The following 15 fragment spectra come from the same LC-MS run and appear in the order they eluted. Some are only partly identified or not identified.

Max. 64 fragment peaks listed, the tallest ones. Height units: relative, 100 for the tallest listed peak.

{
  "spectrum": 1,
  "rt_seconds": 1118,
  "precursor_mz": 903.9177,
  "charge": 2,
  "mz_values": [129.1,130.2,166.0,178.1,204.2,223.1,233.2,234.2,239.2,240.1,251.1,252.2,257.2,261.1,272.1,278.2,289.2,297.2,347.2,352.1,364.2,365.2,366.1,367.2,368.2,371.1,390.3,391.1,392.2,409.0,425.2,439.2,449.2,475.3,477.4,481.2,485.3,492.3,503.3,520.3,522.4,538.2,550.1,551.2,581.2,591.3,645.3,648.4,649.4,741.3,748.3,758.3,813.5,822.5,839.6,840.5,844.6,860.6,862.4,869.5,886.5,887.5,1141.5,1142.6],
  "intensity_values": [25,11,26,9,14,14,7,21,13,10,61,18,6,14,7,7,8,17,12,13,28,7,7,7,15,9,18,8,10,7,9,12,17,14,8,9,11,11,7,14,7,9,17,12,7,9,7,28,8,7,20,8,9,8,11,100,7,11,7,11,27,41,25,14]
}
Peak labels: y2 (204.2); y3 (364.2); y4 (492.3); y5 (591.3); y8++ (522.4); b2 (251.1); b3 (352.1); b4 (409.0); b5 (538.2); y1-H2O (129.1); y3-NH3 (347.2); y4-NH3 (475.3); y7-H2O (862.4); b2-H2O (233.2); b5-H2O (520.3); b6-H2O (648.4); a2 (223.1); y3 13C (365.2)
Candidate peptides:
1) IHTGEKPYEC(cam)VQC(cam)GK with an M+1 precursor 95%

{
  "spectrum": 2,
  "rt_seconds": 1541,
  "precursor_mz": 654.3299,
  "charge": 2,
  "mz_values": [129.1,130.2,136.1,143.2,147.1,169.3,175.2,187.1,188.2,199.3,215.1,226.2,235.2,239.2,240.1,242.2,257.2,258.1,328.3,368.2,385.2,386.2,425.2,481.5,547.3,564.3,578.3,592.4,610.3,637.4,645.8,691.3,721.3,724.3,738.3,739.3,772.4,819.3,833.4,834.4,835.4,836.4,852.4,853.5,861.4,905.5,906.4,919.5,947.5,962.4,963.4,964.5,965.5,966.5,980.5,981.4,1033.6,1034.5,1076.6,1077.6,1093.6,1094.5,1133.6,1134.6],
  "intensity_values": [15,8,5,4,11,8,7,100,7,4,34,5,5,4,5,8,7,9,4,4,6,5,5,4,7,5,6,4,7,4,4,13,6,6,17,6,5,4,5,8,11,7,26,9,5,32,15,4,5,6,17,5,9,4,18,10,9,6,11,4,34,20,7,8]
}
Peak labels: y1 (147.1); y6 (738.3); y7 (852.4); y8 (980.5); y9 (1093.6); y9++ (547.3); b2 (215.1); b3 (328.3); b8 (905.5); b9 (1033.6); y1-H2O (129.1); y2-H2O (257.2); y2-NH3 (258.1); y3-H2O (385.2); y6-NH3 (721.3); y7-H2O (834.4); y7-NH3 (835.4); y8-H2O (962.4); y8-NH3 (963.4); y9-NH3 (1076.6); a2 (187.1); a10 (1133.6); y6 13C (739.3); y7-NH3 13C (836.4); y7 13C (853.5); b8 13C (906.4); y8-NH3 13C (964.5); y8 13C (981.4); b9 13C (1034.5); y9-NH3 13C (1077.6); y9 13C (1094.5)
Candidate peptides:
1) TIIQNPTDQQK plus a sodium ion in place of a proton (+21.982 Da), site not determined 90%

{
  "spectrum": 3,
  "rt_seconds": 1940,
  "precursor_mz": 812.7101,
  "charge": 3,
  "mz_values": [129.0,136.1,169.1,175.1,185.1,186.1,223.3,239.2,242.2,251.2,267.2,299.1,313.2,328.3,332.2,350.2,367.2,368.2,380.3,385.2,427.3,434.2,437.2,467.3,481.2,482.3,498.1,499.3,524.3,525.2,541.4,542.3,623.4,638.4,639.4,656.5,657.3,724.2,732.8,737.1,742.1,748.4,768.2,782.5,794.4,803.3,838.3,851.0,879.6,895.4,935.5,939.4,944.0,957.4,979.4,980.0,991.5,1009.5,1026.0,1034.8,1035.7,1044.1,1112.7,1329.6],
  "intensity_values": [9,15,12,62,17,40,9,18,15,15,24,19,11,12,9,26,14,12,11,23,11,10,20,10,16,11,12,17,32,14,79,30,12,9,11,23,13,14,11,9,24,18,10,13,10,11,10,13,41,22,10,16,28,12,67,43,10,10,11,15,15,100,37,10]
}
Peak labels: y1 (175.1); y3 (437.2); y5 (623.4); y6 (724.2); y7 (838.3); y8 (939.4); y13++ (782.5); y14++ (851.0); y15++ (879.6); y16++ (944.0); y17++ (979.4); y18++ (1044.1); y19++ (1112.7); y19+++ (742.1); b3 (350.2); b3-H2O (332.2); b18-H2O++ (991.5); a2 (185.1); imm. Y (136.1)
Candidate peptides:
1) VLHEAEGHIVTC(cam)ETNTGEVYR plus a sodium ion in place of a proton (+21.982 Da), site not determined 90%

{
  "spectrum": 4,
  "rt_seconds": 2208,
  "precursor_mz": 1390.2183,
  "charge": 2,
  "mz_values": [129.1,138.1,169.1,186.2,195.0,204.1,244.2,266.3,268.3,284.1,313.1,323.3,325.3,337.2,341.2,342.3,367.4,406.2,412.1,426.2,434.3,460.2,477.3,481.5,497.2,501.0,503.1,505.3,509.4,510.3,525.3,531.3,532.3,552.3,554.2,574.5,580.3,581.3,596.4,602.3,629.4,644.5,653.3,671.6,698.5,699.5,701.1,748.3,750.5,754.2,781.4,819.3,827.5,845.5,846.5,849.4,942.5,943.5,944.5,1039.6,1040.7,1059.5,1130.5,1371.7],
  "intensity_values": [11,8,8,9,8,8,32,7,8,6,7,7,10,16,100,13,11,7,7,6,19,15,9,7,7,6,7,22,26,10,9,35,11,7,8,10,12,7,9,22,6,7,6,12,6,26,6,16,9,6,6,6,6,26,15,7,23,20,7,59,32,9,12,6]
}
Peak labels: y2 (244.2); y3 (341.2); y5 (509.4); y9 (845.5); y10 (942.5); y11 (1039.6); y15++ (699.5); y1-H2O (129.1); y3-H2O (323.3); y9-H2O (827.5); b4-H2O (426.2); b8-H2O (750.5); b9-H2O (849.4); b6-H2O or y6 (580.3); y8 or y16++ (748.3); y5 13C (510.3); y9 13C (846.5); y11 13C (1040.7)
Candidate peptides:
1) EEGKGPVAVTGASTPEGTAPPPPAAPAPPK with an M+1 precursor 90%

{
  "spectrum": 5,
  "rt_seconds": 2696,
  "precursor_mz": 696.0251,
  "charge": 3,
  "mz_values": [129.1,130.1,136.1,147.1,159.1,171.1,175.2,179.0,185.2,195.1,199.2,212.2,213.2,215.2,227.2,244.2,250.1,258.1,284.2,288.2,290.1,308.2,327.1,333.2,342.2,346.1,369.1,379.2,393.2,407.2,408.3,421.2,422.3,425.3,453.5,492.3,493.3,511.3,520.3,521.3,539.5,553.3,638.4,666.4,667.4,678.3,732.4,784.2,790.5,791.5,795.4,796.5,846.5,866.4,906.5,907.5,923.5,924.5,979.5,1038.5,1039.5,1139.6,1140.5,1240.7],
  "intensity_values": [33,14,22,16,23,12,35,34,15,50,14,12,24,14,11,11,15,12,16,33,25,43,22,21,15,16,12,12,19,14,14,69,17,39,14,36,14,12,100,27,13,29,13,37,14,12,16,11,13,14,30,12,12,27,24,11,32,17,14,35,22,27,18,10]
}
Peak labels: y1 (175.2); y2 (288.2); y3 (425.3); y3++ (213.2); y4 (553.3); y5 (666.4); y6 (795.4); y7 (923.5); y8 (1038.5); y9 (1139.6); y10 (1240.7); y11++ (678.3); y13++ (784.2); b2 (195.1); b3 (308.2); b4 (421.2); b5 (520.3); b8 (846.5); y3-NH3 (408.3); y7-NH3 (906.5); b3-H2O (290.1); a5 (492.3); b4 13C (422.3); b5 13C (521.3); y5 13C (667.4); y6 13C (796.5); y7-NH3 13C (907.5); y7 13C (924.5); y8 13C (1039.5); y9 13C (1140.5)
Candidate peptides:
1) HGLLVPNN(deam)TTDQELQHIR 55%
2) HGLLVPN(deam)NTTDQELQHIR 40%

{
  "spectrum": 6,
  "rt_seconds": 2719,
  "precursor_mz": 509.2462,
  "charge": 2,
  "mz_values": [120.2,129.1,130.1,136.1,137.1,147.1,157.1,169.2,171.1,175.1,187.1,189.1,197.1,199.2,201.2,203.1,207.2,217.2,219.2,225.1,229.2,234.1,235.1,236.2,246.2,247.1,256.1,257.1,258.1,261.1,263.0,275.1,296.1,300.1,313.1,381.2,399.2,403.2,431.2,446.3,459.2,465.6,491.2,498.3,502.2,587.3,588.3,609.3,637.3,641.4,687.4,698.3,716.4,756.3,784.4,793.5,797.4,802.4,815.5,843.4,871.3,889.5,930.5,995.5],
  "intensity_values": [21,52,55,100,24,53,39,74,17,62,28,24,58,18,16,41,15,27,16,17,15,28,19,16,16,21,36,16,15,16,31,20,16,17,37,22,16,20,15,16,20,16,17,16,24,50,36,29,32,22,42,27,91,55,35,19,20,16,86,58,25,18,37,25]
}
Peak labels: nothing assigned
Candidate peptides: unidentified

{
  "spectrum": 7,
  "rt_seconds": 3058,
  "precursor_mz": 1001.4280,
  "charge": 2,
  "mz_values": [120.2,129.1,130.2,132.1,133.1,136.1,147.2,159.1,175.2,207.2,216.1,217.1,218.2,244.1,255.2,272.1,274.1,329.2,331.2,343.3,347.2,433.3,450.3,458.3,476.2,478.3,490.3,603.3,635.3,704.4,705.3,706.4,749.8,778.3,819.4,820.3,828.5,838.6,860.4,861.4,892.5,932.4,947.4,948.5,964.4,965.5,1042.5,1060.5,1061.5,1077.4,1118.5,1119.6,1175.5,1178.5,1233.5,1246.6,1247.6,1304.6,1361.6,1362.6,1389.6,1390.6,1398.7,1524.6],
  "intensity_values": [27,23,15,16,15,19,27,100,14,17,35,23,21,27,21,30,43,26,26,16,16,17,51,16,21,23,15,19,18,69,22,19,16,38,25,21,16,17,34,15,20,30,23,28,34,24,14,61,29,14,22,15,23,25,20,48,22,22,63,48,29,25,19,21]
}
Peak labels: y1 (147.2); y2 (218.2); y3 (347.2); y5 (635.3); y8 (860.4); y9 (947.4); y10 (1060.5); y11 (1175.5); y12 (1246.6); y13 (1361.6); y14 (1524.6); b4 (478.3); b15++ (828.5); y1-H2O (129.1); y3-H2O (329.2); b3-H2O (274.1); a2 (207.2); a4 (450.3); imm. Y (136.1); imm. W (159.1); y8 13C (861.4); y10 13C (1061.5); y12 13C (1247.6); y13 13C (1362.6)
Candidate peptides:
1) FSGWYDADLSPAGHEEAK plus a sodium ion in place of a proton (+21.982 Da), site not determined 90%

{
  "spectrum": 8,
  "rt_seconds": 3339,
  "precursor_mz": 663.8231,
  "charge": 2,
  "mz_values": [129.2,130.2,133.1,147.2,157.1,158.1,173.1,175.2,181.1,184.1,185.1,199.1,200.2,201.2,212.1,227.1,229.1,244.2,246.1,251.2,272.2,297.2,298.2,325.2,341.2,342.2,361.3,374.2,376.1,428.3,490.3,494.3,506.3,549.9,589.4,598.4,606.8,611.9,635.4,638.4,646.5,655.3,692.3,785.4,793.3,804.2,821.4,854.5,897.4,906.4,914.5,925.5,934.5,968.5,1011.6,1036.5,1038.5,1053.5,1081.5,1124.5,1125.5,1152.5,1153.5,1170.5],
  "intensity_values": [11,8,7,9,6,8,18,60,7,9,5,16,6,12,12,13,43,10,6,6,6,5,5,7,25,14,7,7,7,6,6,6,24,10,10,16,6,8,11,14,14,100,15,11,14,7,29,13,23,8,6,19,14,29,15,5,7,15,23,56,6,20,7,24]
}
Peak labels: y1 (175.2); y2 (246.1); y4 (506.3); y5 (635.4); y8 (914.5); y10++ (549.9); y11++ (606.8); b2 (229.1); b3 (342.2); b7 (692.3); b8 (821.4); b9 (934.5); b10 (1081.5); b11 (1152.5); y1-H2O (157.1); y1-NH3 (158.1); y3-NH3 (376.1); y8-NH3 (897.4); y9-NH3 (968.5); b2-NH3 (212.1); b3-NH3 (325.2); b8-NH3 (804.2); a2 (201.2); a9 (906.4); a10 (1053.5); a11 (1124.5); b11 13C (1153.5)
Candidate peptides:
1) NNLAGAEELFAR with a sodium ion in place of a proton (+21.982 Da); the site is not settled 90%

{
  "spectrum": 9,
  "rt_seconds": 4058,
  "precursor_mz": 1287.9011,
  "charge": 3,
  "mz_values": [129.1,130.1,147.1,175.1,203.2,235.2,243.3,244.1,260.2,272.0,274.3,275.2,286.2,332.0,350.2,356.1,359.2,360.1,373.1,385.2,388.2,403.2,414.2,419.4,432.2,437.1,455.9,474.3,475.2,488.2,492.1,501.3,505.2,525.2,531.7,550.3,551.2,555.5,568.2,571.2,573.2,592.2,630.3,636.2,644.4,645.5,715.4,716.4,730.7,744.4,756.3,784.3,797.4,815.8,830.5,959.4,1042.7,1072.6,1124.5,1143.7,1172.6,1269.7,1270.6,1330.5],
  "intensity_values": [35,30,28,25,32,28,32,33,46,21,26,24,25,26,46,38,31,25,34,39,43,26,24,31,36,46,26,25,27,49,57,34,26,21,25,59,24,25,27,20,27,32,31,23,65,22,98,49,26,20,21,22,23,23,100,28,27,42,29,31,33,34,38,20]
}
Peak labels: y1 (147.1); y3 (388.2); y4 (501.3); y5 (630.3); y9 (1042.7); y10 (1143.7); b2 (203.2); b4 (432.2); b5 (592.2); y1-H2O (129.1); b4-H2O (414.2); a2 (175.1)
Candidate peptides:
1) SDQTC(cam)LEPSC(cam)SC(cam)SSENQEC(cam)QTAASTGEILEILKK with an M+1 precursor 90%

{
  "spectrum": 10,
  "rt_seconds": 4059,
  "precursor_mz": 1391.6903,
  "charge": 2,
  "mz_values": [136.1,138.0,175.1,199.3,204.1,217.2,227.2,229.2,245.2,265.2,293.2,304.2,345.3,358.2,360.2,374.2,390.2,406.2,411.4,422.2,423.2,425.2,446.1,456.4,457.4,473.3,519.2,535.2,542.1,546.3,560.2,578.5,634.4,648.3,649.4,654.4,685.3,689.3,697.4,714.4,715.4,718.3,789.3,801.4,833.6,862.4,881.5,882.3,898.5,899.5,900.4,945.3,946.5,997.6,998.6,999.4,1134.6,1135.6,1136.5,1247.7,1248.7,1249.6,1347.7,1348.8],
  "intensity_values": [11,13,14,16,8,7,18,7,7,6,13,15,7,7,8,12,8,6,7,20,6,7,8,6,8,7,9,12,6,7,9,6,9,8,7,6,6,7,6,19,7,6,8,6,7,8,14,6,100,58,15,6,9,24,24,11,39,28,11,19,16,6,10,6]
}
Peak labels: y1 (175.1); y2 (304.2); y4 (546.3); y6 (714.4); y7 (801.4); y8 (898.5); y9 (997.6); y10 (1134.6); y11 (1247.7); b2 (227.2); b3 (390.2); b4 (519.2); b5 (648.3); b7 (862.4); y6-NH3 (697.4); y8-NH3 (881.5); a2 (199.3); imm. Y (136.1); y6 13C (715.4); y8-NH3 13C (882.3); y8 13C (899.5); y10 13C (1135.6); y11 13C (1248.7)
Candidate peptides:
1) ILYEEVDESEVEVIHVPSPALEER with an M+1 precursor 99%

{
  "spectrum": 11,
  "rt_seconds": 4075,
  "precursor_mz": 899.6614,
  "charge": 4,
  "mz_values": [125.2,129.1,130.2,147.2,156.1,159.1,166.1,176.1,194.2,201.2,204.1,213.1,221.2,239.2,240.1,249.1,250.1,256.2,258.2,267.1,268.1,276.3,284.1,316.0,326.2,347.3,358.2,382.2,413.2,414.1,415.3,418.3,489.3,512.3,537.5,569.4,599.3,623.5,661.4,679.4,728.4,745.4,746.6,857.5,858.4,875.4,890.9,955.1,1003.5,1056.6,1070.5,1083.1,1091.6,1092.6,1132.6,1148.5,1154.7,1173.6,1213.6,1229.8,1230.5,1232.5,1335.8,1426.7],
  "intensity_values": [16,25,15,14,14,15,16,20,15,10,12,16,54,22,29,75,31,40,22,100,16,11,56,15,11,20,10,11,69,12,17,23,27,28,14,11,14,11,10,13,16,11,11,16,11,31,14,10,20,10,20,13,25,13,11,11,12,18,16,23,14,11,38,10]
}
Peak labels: y1 (147.2); y2 (276.3); y3 (347.3); y4 (418.3); y5 (489.3); y8 (875.4); y9 (1003.5); y10 (1132.6); y11++ (623.5); y18++ (1091.6); y20++ (1229.8); y22++ (1335.8); y22+++ (890.9); b2 (267.1); b5 (679.4); b9++ (569.4); y1-H2O (129.1); y2-H2O (258.2); y8-H2O (857.5); b2-H2O (249.1); a2 (239.2); y7-H2O or y18+++ (728.4); b10-H2O or b19++ (1232.5); imm. W (159.1); y8-H2O 13C (858.4)
Candidate peptides:
1) EHPWEVM(ox)PDLYFYRDPEEIEKEEQAAAEK with an M+1 precursor 85%

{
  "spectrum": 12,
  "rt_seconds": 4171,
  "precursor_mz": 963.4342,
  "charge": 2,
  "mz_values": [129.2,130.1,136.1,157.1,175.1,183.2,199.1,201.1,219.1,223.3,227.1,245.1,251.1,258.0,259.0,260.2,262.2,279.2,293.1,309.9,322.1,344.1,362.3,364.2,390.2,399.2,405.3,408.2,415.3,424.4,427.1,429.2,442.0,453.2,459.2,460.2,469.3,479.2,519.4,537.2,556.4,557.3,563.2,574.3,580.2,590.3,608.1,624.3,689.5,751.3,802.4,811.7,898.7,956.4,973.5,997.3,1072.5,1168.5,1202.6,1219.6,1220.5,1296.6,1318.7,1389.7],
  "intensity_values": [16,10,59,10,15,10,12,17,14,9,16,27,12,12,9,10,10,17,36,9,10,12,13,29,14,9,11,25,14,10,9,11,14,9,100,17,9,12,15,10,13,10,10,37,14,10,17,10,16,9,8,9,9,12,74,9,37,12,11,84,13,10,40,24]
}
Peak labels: y1 (175.1); y2 (322.1); y3 (459.2); y4 (574.3); y6 (802.4); y8 (973.5); y9 (1072.5); y10 (1219.6); y11 (1318.7); y12 (1389.7); b2 (245.1); b3 (408.2); b4 (537.2); b5 (608.1); y1-H2O (157.1); y8-NH3 (956.4); y10-NH3 (1202.6); b2-H2O (227.1); b3-H2O (390.2); b5-H2O (590.3); a5 (580.2); imm. Y (136.1); y3 13C (460.2); y10 13C (1220.5)
Candidate peptides:
1) EDYEAVFVGNIDDHFR 99%

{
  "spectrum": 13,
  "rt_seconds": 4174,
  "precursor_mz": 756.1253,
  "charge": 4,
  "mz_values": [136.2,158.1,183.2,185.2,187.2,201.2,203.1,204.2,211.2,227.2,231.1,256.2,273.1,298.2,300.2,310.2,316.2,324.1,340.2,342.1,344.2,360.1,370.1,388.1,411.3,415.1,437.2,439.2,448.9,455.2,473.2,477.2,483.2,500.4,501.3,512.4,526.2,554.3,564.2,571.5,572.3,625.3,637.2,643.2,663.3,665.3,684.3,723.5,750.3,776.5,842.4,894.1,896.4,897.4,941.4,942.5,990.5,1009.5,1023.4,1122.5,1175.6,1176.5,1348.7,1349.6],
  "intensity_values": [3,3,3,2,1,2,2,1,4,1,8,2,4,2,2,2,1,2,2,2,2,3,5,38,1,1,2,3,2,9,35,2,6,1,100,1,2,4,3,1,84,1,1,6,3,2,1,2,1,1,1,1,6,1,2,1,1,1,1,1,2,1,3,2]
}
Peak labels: y8 (896.4); y8++ (448.9); y12 (1348.7); y15+++ (564.2); y8 13C (897.4); y12 13C (1349.6)
Candidate peptides:
1) YASIC(cam)QQN(deam)GIVPIVEPEILPDGDHDLK 85%

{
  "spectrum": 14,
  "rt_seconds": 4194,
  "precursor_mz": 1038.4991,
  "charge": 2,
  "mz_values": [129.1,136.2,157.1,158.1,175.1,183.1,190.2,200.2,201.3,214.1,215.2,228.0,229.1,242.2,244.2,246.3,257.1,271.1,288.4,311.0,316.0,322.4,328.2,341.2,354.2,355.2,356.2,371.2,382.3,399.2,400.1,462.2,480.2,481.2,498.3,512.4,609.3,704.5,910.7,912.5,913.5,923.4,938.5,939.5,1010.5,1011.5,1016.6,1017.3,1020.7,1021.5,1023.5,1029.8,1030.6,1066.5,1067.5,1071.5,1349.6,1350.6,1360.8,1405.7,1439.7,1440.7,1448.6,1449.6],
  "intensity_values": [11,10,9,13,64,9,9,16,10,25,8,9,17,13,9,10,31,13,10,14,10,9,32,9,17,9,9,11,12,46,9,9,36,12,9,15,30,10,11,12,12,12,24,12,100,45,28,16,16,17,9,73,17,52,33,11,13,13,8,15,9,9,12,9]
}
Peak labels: y1 (175.1); y2 (246.3); y4 (480.2); y5 (609.3); y9 (1066.5); y16++ (910.7); b2 (129.1); b3 (257.1); b4 (328.2); b5 (399.2); b6 (512.4); b10 (1010.5); y1-H2O (157.1); y1-NH3 (158.1); y2-H2O (228.0); y4-H2O (462.2); y11-NH3 (1349.6); y12-NH3 (1448.6); b5-NH3 (382.3); a5 (371.2); a3 or y2-NH3 (229.1); parent-H2O++ (1029.8); imm. Y (136.2); b5 13C (400.1); y4 13C (481.2); b10 13C (1011.5); y9 13C (1067.5); y11-NH3 13C (1350.6); y12-NH3 13C (1449.6)
Candidate peptides:
1) GAQAAIVVYDITNEESFAR with a sodium ion in place of a proton (+21.982 Da) (unlocalised) 90%

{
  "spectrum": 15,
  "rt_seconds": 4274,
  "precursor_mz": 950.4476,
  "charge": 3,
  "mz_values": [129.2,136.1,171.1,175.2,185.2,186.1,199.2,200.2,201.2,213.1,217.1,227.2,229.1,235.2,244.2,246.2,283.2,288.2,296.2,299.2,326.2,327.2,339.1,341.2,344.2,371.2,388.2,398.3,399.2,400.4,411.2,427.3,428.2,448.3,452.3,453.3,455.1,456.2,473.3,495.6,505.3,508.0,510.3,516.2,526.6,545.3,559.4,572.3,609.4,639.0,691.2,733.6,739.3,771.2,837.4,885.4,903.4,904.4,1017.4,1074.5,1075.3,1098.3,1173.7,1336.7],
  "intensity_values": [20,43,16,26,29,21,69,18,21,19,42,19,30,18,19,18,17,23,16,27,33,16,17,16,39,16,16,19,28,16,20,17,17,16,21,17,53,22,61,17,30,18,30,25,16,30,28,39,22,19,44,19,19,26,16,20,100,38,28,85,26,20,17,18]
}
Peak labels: y4 (448.3); y5 (505.3); y7 (691.2); y9 (903.4); y10 (1017.4); y11 (1074.5); y12 (1173.7); y13 (1336.7); b8-NH3 or y9-H2O (885.4); imm. Y (136.1); y9 13C (904.4); y11 13C (1075.3)
Candidate peptides:
1) C(cam)ISEVQANNVVLGQYVGNPDGEGEATK with an M+1 precursor 45%
2) C(cam)ISEVQANN(deam)VVLGQYVGNPDGEGEATK 15%
3) C(cam)ISEVQAN(deam)NVVLGQYVGNPDGEGEATK 15%

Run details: Species: Homo sapiens. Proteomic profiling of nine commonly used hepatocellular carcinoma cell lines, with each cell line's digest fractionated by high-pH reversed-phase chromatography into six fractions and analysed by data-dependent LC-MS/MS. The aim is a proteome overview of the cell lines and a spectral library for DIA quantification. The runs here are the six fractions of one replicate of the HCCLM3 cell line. Conditions of this sample: run type: fraction series; strain: HCCLM3; material: cultured cells; health: hepatocellular carcinoma; medium: DMEM with 10% fetal bovine serum; extract: whole-cell lysate tryptic peptides, high-pH reversed-phase fractionated; fraction: 3. Cleavage enzyme: trypsin. Which instrument and fragmentation? Q Exactive HF and HCD. Expect fragment mass errors of up to 0.5 m/z.